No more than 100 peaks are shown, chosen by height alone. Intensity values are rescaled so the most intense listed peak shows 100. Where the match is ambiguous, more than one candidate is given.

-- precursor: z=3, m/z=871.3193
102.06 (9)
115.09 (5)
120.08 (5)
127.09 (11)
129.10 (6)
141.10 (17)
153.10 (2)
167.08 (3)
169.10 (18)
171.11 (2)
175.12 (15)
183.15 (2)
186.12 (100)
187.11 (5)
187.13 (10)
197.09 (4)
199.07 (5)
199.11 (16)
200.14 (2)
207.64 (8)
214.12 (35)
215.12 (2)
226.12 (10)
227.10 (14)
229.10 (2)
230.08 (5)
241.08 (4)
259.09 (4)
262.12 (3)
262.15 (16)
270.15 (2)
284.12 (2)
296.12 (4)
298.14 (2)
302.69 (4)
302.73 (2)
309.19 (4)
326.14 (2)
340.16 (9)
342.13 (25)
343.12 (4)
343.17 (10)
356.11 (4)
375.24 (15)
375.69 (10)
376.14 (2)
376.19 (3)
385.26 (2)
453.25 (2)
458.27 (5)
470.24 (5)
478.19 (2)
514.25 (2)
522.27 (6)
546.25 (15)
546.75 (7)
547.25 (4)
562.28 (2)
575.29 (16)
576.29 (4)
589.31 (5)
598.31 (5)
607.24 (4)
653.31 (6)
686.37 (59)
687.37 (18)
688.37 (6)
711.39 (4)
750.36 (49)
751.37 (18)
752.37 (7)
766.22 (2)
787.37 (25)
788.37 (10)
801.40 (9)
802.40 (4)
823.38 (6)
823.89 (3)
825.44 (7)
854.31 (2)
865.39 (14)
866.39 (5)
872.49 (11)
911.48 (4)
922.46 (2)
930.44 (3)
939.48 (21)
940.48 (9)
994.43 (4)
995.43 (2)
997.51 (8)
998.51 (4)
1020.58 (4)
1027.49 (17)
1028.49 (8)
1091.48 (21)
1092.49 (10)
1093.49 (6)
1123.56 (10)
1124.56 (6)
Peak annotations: 175.12 is y1 +R | 262.15 is y2 +S | 375.24 is y3 +L | 522.27 is y4 +M(+15.99) | 653.31 is y5 +M | 750.36 is y6 +P | 375.69 is y6++ | 865.39 is y7 +D | 994.43 is y8 +E | 1091.48 is y9 +P | 546.25 is y9++ | 214.12 is b2 +NV | 343.17 is b3 +E | 458.27 is y4-CH4SO | 589.31 is y5-CH4SO | 686.37 is y6-CH4SO | 801.40 is y7-CH4SO | 930.44 is y8-CH4SO | 1027.49 is y9-CH4SO | 514.25 is y9-CH4SO++ | 197.09 is b2-NH3 | 326.14 is b3-NH3 | 186.12 is a2 | 342.13 is int. PED | 376.14 is int. PMM(+15.99) | 102.06 is imm. E | 187.13 is a2 isotope | 215.12 is b2 isotope | 376.19 is y6++ isotope | 546.75 is y9++ isotope | 547.25 is y9++ 2nd isotope | 687.37 is y6-CH4SO isotope | 688.37 is y6-CH4SO 2nd isotope | 751.37 is y6 isotope | 752.37 is y6 2nd isotope | 802.40 is y7-CH4SO isotope | 866.39 is y7 isotope | 995.43 is y8 isotope | 1028.49 is y9-CH4SO isotope | 1092.49 is y9 isotope | 1093.49 is y9 2nd isotope
Assignment: NVEEDNES(+79.97)DLS(+79.97)EPEDPMM(+15.99)LSR
Confidence: 95%
Share of listed intensity explained: 61%
Protein match: Zuotin (NCU03009, Q1K934)
Taxon: Neurospora crassa
Observed mass: 2610.936 Da

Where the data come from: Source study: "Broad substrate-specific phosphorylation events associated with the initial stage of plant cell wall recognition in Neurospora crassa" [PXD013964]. Sample: Neurospora crassa. Recorded for this sample: strain: FGSC 2489; genotype: wild type; medium: Vogel's salts, pre-grown on 2% sucrose; treatment: glucomannodextrins; dose: 2 mM; time: 2 minute; extract: IMAC phosphopeptide enrichment. Cleaved with trypsin. Measured on Q Exactive.